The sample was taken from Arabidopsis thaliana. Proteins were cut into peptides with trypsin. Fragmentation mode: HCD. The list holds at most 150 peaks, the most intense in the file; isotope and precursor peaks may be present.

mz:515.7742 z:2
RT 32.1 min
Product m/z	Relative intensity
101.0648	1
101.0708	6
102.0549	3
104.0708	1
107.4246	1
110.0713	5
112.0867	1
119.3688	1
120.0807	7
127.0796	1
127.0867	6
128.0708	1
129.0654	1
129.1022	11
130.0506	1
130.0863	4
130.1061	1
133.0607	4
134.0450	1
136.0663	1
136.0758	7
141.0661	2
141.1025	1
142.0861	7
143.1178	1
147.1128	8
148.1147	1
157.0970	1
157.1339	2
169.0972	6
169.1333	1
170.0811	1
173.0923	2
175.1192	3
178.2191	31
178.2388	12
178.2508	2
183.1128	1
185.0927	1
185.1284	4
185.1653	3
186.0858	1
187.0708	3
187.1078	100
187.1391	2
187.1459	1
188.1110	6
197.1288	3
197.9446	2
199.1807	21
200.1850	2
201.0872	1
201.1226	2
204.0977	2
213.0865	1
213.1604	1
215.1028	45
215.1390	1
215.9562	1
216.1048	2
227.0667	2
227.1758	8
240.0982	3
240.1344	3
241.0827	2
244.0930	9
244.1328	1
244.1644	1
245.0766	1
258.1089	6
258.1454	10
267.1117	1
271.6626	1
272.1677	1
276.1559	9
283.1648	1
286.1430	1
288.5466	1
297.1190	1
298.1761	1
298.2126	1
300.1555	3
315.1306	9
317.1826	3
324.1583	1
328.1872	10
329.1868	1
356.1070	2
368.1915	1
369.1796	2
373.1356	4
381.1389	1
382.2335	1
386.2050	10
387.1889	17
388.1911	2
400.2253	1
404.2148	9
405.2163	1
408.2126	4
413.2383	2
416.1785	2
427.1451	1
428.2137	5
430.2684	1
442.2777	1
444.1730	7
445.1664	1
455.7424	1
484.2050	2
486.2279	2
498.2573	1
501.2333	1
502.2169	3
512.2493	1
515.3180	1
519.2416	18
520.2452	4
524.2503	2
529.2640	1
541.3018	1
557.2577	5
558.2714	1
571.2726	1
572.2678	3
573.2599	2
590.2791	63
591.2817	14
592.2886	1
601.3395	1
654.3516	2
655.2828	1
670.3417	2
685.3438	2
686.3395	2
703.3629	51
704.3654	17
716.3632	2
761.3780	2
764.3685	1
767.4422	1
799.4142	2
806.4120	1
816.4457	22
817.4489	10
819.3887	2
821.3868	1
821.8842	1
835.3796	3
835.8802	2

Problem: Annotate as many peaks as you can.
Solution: y1+ +K (147.1128), y2+ +E (276.1559), y3+ +Q (404.2148), y4+ +D (519.2416), y5+ +A (590.2791), y6+ +I (703.3629), y7+ +I (816.4457), b2+ +DV (215.1028), b3+ +I (328.1872), y1-H2O+ (129.1022), y1-NH3+ (130.0863), y2-H2O+ (258.1454), y3-H2O+ (386.2050), y3-NH3+ (387.1889), y4-H2O+ (501.2333), y4-NH3+ (502.2169), y5-H2O+ (572.2678), y6-NH3+ (686.3395), y7-NH3+ (799.4142), a2+ (187.1078), int IA-CO (157.1339), int IA (185.1284), int VI-CO (185.1653), int AD (187.0708), int II-CO (199.1807), int VI (213.1604), int II (227.1758), int QE-H2O (240.0982), int DQ (244.0930), int QE (258.1089), int IIA (298.2126), int IAD (300.1555), int ADQ (315.1306), int DQE (373.1356), int IIAD (413.2383), int IADQ (428.2137), int ADQE (444.1730), imm Q (101.0708), imm E (102.0549), y1-H2O+ isotope (130.1061), y1+ isotope (148.1147), a2+ isotope (188.1110), int II-CO isotope (200.1850), b2+ isotope (216.1048), y3-NH3+ isotope (388.1911), y3+ isotope (405.2163), y4+ isotope (520.2452), y5+ isotope (591.2817), y5+ 2nd isotope (592.2886), y6+ isotope (704.3654), y7+ isotope (817.4489)

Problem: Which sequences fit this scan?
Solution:
- DVIIADQEK: high

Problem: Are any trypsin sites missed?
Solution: The peptide contains none.

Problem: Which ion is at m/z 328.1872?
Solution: m/z 328.1872: b3+, the first 3 residues (DVI), charge 1+.

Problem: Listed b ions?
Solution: b2 and b3.